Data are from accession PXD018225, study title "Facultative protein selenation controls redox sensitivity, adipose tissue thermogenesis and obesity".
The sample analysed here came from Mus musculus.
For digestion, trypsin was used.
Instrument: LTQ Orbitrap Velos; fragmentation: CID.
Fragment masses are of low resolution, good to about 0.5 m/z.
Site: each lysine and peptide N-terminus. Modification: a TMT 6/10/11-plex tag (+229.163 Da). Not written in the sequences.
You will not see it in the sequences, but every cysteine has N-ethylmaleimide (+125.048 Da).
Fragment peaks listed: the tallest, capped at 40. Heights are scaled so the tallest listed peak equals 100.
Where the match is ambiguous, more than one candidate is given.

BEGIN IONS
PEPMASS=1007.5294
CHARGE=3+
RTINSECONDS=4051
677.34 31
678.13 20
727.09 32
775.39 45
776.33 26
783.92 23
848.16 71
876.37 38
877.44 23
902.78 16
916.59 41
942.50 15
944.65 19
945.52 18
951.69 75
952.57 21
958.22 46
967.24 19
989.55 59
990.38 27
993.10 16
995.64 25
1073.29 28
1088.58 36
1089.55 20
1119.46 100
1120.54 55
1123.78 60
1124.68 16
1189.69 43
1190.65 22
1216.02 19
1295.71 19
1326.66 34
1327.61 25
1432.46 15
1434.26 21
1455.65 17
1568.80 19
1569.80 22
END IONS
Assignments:
- b9, 1119.46
- y14^2+, 951.69
- b14^2+, 848.16
- y18^2+, 1123.78
- y6, 989.55
- b9 isotope, 1120.54
- b5, 775.39
- y8, 1189.69
- b15^2+, 916.59
- y5, 876.37
- y7, 1088.58
- y9, 1326.66
- b12^2+, 727.09
- b11^2+, 677.34
- b18^2+, 1073.29
- y6 isotope, 990.38
- b5 isotope, 776.33
- y9 isotope, 1327.61
- y5 isotope, 877.44
- y11 isotope, 1569.80
- y8 isotope, 1190.65
- y7 isotope, 1089.55
- y11, 1568.80
- b20^2+, 1216.02
- b16^2+, 967.24
- y10, 1455.65
- y13^2+, 902.78
- y14-H2O^2+, 942.50
Sequence: TTPMDSTGVPHVLEHTVLCGSQK
ID confidence: secure
Modifications: only the fixed ones | Elemental formula: C125[13C]8H216N32[15N]2O41S2 | Calculated mass: 3019.5513 Da | Precursor mass error: +5.0 ppm | Explained intensity: 80%